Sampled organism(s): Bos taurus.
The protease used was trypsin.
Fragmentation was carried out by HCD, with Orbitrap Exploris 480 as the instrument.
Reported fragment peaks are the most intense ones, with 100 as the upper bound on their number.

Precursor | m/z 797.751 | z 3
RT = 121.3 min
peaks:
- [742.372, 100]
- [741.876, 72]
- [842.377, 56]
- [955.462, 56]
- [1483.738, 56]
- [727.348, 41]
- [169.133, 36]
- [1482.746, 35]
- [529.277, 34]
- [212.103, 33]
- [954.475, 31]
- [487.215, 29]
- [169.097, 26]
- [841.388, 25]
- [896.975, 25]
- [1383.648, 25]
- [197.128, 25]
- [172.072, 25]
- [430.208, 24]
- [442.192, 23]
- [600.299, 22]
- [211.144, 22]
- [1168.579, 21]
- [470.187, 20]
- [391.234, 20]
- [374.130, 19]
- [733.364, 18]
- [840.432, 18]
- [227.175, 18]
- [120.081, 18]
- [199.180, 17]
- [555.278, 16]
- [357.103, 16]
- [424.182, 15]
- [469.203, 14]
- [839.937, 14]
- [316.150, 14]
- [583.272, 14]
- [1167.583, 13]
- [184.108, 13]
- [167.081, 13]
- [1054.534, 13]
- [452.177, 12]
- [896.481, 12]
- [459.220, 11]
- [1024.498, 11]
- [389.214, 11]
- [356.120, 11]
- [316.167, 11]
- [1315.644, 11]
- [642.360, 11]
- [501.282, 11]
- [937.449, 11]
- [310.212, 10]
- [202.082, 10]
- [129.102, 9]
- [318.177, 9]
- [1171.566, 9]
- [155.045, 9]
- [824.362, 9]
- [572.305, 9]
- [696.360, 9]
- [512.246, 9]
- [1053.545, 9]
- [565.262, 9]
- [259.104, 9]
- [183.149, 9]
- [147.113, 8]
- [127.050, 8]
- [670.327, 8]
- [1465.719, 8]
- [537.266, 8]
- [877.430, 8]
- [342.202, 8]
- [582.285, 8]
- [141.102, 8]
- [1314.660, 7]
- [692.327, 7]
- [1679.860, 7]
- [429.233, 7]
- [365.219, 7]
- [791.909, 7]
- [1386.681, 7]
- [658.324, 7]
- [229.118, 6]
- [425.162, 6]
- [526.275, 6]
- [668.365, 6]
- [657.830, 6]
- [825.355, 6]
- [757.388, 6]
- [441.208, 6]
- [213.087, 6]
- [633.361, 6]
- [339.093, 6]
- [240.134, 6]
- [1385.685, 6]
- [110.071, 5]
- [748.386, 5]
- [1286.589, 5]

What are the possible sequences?
GNSDLILPVPAFNVINGGSHAGNK
Probability: 99%

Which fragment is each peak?
110.071 is imm(H); 120.081 is imm(F); 129.102 is y1-H2O; 147.113 is y1; 155.045 is b2-NH3; 172.072 is b2; 202.082 is internal-GGS; 259.104 is b3; 310.212 is internal-LPV; 316.150 is internal-SDL; 316.167 is internal-PAF; 318.177 is y3; 342.202 is internal-DLI; 356.120 is b4-H2O; 357.103 is b4-NH3; 365.219 is internal-PVPA; 374.130 is b4; 389.214 is y4; 429.233 is internal-SDLI; 430.208 is internal-PAFN; 459.220 is a5; 469.203 is b5-H2O; 470.187 is b5-NH3; 487.215 is b5; 526.275 is y5; 529.277 is internal-PAFNV; 572.305 is a6; 582.285 is b6-H2O; 583.272 is b6-NH3; 600.299 is b6; 642.360 is internal-PAFNVI; 657.830 is y13++; 670.327 is y7; 696.360 is b7-NH3; 727.348 is y8; 733.364 is y15-NH3++; 741.876 is y15++; 742.372 is y15++ 13C; 824.362 is y9-NH3; 839.937 is y17++; 840.432 is y17++ 13C; 841.388 is y9; 896.481 is y18++; 896.975 is y18++ 13C; 937.449 is y10-NH3; 954.475 is y10; 1053.545 is y11; 1167.583 is y12; 1314.660 is y13; 1385.685 is y14; 1386.681 is y14 13C; 1465.719 is y15-NH3; 1482.746 is y15; 1483.738 is y15 13C

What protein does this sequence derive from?
phosphopyruvate hydratase (ENO2, A6QR19), residues 139 to 162.

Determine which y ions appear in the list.
y1, y3, y4, y5, y7, y8, y9, y10, y11, y12, y13, y14, y15, y17 and y18.

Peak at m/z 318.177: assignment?
The peak at m/z 318.177 is y3: the last 3 residues (GNK), charge 1+.